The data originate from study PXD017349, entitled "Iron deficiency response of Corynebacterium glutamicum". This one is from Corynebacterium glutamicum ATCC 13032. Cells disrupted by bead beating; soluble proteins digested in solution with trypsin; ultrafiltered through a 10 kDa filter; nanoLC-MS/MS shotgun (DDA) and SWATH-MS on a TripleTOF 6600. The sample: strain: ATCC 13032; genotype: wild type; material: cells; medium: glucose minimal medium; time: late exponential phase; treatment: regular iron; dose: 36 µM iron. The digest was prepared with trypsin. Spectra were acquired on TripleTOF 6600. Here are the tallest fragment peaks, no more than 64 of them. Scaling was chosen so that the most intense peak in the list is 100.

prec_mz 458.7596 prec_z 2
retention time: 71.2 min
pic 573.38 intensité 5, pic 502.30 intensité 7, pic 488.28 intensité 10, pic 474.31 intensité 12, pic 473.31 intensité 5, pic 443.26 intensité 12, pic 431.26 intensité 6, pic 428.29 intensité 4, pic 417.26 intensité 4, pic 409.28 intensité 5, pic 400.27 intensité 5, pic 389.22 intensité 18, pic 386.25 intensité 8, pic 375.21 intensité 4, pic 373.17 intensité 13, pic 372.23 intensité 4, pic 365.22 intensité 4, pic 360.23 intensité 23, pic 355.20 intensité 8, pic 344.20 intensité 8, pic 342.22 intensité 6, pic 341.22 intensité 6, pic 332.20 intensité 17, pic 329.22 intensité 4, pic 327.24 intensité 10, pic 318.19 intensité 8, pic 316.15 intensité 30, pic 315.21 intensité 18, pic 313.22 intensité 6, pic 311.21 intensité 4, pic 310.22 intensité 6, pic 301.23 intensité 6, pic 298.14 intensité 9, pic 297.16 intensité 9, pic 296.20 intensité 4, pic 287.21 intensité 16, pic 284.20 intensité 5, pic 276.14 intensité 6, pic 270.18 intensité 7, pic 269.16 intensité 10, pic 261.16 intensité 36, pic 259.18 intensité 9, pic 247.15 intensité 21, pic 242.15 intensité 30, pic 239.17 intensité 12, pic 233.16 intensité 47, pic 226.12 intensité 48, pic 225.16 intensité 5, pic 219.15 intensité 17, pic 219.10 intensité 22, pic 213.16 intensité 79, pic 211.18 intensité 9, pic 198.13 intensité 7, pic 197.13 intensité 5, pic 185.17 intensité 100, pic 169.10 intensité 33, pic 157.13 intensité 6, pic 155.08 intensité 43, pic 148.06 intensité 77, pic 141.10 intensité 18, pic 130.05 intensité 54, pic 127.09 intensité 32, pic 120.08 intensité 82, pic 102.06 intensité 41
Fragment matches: 148.06 is y1+ +E, 219.10 is y2+ +A, 316.15 is y3+ +P, 373.17 is y4+ +G, 213.16 is b2+ +LV, 360.23 is b3+ +F, 473.31 is b4+ +L, 130.05 is y1-H2O+, 298.14 is y3-H2O+, 342.22 is b3-H2O+, 185.17 is a2+, 127.09 is GP-CO internal, 155.08 is GP internal, 169.10 is PA internal, 219.15 is VF-CO internal, 226.12 is AGP internal, 242.15 is LAG internal, 247.15 is VF internal, 297.16 is AGPA internal, 332.20 is FLA internal, 389.22 is FLAG internal, 431.26 is VFLA internal, 102.06 is immonium E, 120.08 is immonium F
Candidates, best first:
- LVFLAGPAE (99%)
Modifications: none
Precursor mass error: -2.1 ppm
Intensity explained: 69%
Bond coverage: 7 of 8
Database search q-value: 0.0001
Organism: Corynebacterium glutamicum
Measured neutral mass: 915.505 Da
Order not shown by the fragments: L1-V2